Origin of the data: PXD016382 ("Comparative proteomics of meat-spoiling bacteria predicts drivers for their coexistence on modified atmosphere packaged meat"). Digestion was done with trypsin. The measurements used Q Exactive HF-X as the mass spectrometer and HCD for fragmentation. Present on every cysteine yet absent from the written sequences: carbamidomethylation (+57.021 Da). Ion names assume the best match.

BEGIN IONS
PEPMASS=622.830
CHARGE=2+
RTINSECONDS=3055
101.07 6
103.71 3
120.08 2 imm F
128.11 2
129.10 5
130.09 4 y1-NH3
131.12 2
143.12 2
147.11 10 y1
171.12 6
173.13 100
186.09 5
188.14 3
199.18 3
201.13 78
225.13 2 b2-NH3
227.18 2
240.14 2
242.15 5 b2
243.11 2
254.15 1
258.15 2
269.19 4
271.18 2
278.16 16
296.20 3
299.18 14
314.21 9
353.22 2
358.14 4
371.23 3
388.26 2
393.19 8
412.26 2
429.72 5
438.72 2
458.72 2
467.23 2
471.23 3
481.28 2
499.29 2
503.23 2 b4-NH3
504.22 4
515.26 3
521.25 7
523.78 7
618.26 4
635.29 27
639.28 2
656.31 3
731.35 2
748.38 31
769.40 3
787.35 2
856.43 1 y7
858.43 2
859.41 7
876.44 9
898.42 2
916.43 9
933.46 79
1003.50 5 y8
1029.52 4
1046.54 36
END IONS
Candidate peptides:
1) IQFMLNYSTK | probable
Formula: C57H89N13O16S | Theoretical neutral mass: 1243.6271 Da | Intensity explained: 5% | Backbone bonds with an ion: 3 of 9 | Residues the ladder does not order: I1-Q2, M4-T9